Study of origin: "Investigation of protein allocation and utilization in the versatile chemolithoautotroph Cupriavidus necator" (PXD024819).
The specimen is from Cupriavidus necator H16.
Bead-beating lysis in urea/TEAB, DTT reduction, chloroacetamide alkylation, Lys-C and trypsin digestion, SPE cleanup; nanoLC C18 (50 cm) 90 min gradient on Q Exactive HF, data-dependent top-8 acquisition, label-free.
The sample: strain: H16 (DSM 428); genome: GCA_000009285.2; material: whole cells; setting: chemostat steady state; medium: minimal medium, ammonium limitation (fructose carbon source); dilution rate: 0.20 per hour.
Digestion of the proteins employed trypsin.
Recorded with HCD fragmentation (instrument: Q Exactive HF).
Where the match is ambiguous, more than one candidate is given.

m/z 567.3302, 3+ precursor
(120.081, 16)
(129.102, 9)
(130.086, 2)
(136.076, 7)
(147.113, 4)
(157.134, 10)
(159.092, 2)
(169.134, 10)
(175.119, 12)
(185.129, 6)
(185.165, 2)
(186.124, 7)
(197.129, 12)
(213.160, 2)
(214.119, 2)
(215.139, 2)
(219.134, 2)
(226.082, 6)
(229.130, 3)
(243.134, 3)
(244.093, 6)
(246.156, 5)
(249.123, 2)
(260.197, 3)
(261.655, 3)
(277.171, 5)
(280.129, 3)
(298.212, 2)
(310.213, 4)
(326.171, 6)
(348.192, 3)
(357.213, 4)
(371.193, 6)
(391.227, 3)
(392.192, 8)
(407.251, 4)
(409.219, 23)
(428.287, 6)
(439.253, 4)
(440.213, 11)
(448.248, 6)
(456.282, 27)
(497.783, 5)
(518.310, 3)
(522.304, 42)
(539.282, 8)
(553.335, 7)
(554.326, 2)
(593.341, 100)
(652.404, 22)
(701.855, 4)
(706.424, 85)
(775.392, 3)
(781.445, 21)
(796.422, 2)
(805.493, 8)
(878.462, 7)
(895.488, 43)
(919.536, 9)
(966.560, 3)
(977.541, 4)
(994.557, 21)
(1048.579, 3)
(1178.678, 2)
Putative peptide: KIDVPVENVLAIYAR, almost certain, 99%
Bonds covered: 12 of 14 | Source protein: ClpXP protease specificity-enhancing factor (sspB, Q0K6A9) | Taxon: Cupriavidus necator | Measured neutral mass: 1698.969 Da | Order not shown by the fragments: K1-D3
Fragment assignments: y1 = 175.119, y2 = 246.156, y3 = 409.219, y4 = 522.304, y4^2 = 261.655, y5 = 593.341, y6 = 706.424, y7 = 805.493, y8 = 919.536, y9 = 1048.579, b3 = 357.213, b4 = 456.282, b5 = 553.335, b5^2 = 277.171, b6 = 652.404, b7 = 781.445, b7^2 = 391.227, b8 = 895.488, b8^2 = 448.248, b9 = 994.557, b9^2 = 497.783, b10^2 = 554.326, b11 = 1178.678, y2-NH3 = 229.130, y3-NH3 = 392.192, b4-NH3 = 439.253, b8-NH3 = 878.462, a4 = 428.287, a9 = 966.560, LA-CO internal = 157.134, VP-CO internal = 169.134, LA internal = 185.129, VL-CO internal = 185.165, NV-CO internal = 186.124, VP internal = 197.129, VL internal = 213.160, NV internal = 214.119, EN-H2O internal = 226.082, EN internal = 244.093, LAI internal = 298.212, PVE internal = 326.171, AIY internal = 348.192, PVEN internal = 440.213, PVENV internal = 539.282, immonium Y = 136.076